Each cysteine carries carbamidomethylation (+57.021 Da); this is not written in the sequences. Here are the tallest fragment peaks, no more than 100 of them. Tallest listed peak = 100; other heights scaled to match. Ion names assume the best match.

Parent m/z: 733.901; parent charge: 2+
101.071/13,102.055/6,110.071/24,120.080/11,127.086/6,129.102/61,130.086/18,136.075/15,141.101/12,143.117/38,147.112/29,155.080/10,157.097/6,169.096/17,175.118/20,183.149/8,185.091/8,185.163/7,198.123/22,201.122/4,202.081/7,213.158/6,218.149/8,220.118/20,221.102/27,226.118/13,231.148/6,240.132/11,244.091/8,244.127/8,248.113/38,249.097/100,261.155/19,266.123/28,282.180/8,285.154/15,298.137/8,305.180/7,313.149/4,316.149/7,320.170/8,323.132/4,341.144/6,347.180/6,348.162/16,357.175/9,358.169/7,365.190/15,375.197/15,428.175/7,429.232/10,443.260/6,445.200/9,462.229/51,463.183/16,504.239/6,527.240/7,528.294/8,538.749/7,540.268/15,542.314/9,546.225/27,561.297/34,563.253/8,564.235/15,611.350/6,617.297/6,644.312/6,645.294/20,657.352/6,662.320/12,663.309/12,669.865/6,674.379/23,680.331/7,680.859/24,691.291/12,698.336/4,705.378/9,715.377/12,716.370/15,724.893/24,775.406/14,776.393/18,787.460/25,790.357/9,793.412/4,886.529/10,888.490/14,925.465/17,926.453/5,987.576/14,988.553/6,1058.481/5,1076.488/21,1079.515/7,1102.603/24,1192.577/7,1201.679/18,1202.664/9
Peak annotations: b2-NH3 249.097, y1-H2O 129.102, y4 462.229, b2-H2O 248.113, y5 561.297, y1 147.112, b2 266.123, y7 787.460, y10 1102.603, imm H 110.071, prec-H2O++ 724.893, y6 674.379, y2 261.155, y11 1201.679, y1-NH3 130.086, b7-NH3 776.393, b3-NH3 348.162, b5-NH3 564.235, y3 375.197, b3 365.190, b7-H2O 775.406, y9 987.576, b8-H2O 888.490, a1 101.071, b6-H2O 662.320, b6-NH3 663.309, internal DTVI 429.232, y8 886.529, y4-NH3 445.200, internal VDT-H2O 298.137, y2-NH3 244.127, b5-H2O 563.253, b6 680.331, internal VI-CO 185.163, y3-NH3 358.169, internal SN 202.081, internal VDT 316.149, internal VI 213.158, b3-H2O 347.180, y6-NH3 657.352, y12++ 669.865, b7 793.412, internal TV 201.122
Candidate: QHVDTVIIVSNNK (99%)
Modifications: none; Formula: C63H107N19O21; Monoisotopic mass: 1465.7889 Da; Explained intensity: 55%; Cleavages seen: 12 of 12; Organism: Phaeodactylum tricornutum; Precursor neutral mass: 1465.787 Da

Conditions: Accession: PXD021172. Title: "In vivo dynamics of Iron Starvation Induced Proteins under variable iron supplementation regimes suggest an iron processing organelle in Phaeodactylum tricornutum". The analysed material came from Phaeodactylum tricornutum. Recorded for this sample: material: cells. Enzyme used for proteolysis: trypsin. MS/MS acquired on Q Exactive Plus.